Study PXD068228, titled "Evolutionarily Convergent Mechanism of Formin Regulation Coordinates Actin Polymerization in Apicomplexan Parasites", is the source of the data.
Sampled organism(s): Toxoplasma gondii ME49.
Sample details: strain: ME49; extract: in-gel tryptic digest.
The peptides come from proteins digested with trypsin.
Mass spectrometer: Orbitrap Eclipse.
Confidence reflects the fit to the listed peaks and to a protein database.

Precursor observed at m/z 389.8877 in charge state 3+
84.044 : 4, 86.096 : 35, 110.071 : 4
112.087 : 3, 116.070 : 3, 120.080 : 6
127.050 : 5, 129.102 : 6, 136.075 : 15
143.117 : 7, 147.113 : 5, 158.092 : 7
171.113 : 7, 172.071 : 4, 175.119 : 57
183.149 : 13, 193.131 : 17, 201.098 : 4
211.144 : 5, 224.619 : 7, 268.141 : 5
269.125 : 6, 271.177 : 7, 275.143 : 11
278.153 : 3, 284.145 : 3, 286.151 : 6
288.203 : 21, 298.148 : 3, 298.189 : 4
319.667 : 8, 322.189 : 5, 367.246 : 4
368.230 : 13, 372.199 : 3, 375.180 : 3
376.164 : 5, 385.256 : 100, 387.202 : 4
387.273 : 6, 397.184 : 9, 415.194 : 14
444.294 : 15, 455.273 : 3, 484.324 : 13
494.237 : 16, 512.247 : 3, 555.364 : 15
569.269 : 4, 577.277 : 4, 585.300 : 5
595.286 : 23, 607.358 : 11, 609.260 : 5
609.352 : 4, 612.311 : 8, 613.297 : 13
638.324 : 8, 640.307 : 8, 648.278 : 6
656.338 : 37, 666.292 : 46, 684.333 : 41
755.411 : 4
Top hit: EREPTAVPLR (confidence 0.99)
PTMs: none
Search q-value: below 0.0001
Protein: Uncharacterized protein (TGME49_252340, S8FDU5)
Protein's organism: Toxoplasma gondii
Measured neutral mass: 1166.641 Da
Order not fixed by the main ion series: E1-R2
Explained peaks:
385.256 → y(3)
175.119 → y(1)
684.333 → b(6)
656.338 → a(6)
86.096 → imm L/I
595.286 → b(5)-H2O
288.203 → y(2)
193.131 → y(3)^2
494.237 → b(4)-H2O
555.364 → y(5)
415.194 → b(3)
484.324 → y(4)
368.230 → y(3)-NH3
613.297 → b(5)
183.149 → int(PL-CO)
397.184 → b(3)-H2O
143.117 → int(AV-CO)
158.092 → y(1)-NH3
271.177 → y(2)-NH3
171.113 → int(AV)
286.151 → b(2)
269.125 → b(2)-NH3
211.144 → int(PL)
585.300 → a(5)
268.141 → b(2)-H2O
387.202 → a(3)
367.246 → y(3)-H2O
84.044 → imm E-H2O
512.247 → b(4)
298.148 → b(5)-H2O^2
112.087 → imm R-NH3